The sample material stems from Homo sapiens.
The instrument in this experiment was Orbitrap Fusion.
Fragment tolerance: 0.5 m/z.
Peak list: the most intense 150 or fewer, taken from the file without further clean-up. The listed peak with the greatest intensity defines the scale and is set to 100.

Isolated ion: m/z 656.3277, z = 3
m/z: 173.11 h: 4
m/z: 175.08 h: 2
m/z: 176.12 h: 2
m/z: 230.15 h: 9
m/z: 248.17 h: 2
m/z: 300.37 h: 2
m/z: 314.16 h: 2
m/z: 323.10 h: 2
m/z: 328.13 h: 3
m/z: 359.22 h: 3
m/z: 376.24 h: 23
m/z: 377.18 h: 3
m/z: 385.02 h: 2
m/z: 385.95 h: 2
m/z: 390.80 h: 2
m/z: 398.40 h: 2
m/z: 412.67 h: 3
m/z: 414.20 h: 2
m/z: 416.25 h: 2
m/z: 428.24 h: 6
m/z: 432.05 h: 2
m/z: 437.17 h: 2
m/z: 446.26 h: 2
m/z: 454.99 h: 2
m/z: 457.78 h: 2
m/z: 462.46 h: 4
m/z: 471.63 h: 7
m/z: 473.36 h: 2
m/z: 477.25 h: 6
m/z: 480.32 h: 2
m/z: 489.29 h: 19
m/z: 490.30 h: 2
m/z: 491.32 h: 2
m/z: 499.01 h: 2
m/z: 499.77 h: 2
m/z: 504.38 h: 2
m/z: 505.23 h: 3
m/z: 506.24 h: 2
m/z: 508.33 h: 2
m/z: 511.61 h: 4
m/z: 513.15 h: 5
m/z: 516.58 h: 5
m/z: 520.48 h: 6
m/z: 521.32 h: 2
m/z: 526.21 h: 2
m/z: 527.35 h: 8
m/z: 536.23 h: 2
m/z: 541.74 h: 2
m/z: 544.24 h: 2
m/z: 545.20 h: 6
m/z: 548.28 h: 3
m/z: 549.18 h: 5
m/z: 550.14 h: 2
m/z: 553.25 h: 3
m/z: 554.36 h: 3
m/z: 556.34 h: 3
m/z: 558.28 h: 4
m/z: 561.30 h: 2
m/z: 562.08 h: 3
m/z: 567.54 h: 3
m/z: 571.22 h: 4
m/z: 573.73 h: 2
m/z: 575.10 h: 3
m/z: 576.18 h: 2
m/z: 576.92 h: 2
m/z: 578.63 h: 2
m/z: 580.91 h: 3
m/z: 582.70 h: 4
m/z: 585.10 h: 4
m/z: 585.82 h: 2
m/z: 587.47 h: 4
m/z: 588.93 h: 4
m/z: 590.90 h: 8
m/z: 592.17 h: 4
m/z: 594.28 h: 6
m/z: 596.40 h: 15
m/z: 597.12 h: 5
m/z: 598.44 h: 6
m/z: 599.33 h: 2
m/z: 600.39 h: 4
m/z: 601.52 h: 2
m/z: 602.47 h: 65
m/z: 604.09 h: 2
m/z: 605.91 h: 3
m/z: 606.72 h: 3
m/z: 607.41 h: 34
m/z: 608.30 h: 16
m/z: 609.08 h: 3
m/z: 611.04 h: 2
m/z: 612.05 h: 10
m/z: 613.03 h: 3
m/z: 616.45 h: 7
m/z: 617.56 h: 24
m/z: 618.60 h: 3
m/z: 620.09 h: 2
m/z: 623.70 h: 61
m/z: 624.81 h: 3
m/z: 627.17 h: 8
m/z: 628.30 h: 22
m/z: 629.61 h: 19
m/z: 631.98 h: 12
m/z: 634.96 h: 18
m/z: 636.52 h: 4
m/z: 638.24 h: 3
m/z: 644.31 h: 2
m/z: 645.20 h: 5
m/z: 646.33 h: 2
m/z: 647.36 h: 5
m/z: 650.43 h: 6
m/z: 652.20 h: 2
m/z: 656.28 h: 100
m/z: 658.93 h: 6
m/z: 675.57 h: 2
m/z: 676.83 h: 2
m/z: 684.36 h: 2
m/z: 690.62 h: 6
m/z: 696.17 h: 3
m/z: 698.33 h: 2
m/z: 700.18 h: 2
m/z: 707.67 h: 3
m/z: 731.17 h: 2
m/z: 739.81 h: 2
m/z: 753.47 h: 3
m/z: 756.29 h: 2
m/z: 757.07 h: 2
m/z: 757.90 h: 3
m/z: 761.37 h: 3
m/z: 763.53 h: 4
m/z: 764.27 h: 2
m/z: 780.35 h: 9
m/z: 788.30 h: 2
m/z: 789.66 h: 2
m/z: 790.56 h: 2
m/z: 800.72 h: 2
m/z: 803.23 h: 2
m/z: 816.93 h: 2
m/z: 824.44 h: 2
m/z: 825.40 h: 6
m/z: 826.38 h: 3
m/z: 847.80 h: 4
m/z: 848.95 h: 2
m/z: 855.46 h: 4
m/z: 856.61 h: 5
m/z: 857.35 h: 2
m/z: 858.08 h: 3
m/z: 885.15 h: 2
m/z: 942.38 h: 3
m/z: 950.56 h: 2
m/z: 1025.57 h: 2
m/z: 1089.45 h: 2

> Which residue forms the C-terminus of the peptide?
Lysine, i.e. K.

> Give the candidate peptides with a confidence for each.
{"(+229.16)-S(+79.97)RAEAESM(+15.99)YQIK(+229.16)": 0.99}

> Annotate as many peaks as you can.
precursor-H3PO4^3 at 623.70, y8^2 or b3-NH3 at 607.41, y3 at 617.56, y1 at 376.24, y2 at 489.29, a3 at 596.40, y4 at 780.35, b9-H3PO4^2 at 627.17, b7-H3PO4^2 at 471.63, b8-H3PO4^2 at 545.20, b8^2 at 594.28, b6^2 at 477.25, precursor-H2O^3 at 650.43, b6-H3PO4^2 at 428.24, y3 isotope at 618.60, b2 at 553.25, b5 at 824.44, y2 isotope at 490.30

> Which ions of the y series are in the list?
y1, y2, y3 and y4.

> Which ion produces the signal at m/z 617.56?
The peak at m/z 617.56 belongs to y3, i.e. the last 3 residues (QIK), charge 1+.

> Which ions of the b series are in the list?
b2, b5, b6 and b8.

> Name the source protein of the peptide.
Keratin, type II cytoskeletal 8 (KRT8, P05787), residues 274 to 285.